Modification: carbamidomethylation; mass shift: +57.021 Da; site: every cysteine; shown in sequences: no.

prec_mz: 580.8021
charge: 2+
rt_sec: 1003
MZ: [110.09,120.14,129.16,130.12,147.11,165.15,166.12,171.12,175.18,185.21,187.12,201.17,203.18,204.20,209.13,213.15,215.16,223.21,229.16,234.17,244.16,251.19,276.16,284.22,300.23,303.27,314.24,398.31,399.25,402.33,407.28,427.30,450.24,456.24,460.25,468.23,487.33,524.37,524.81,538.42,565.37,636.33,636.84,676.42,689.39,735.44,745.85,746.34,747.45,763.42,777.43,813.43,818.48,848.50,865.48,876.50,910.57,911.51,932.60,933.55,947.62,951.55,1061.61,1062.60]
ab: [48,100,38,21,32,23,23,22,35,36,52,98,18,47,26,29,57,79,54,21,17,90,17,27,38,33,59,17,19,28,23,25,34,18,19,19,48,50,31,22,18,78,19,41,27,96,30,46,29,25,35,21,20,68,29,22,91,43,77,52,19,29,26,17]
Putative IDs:
1) VENETWVVGK - 0.99
Chemical formula: C52H81N13O17
Calculated mass: 1159.5873 Da
Error: +2.0 ppm
Matched intensity: 22%
Bond coverage: 8 of 9
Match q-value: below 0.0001
From protein: Isoleucine--tRNA ligase (Nmar_1120, A9A4N8)
Observed mass: 1159.590 Da
Order not fixed by the main ion series: T5-W6
Matched peaks:
129.16: y(1)-H2O
147.11: y(1)
201.17: a(2)
204.20: y(2)
229.16: b(2)
303.27: y(3)
402.33: y(4)
689.39: y(6)
818.48: y(7)
932.60: y(8)
933.55: y(8) isotope
1061.61: y(9)
1062.60: y(9) isotope

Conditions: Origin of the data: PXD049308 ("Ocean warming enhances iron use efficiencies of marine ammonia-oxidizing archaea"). Source organism: Nitrosopumilus maritimus SCM1. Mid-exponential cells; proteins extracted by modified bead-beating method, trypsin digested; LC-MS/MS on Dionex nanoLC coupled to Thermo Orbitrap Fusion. Experimental condition: strain: SCM1; material: whole cells; medium: trace metal clean medium with 1 mM ammonia. enzyme=trypsin. Instrument | Orbitrap Fusion. MS2 resolution: low (0.5 m/z tolerance).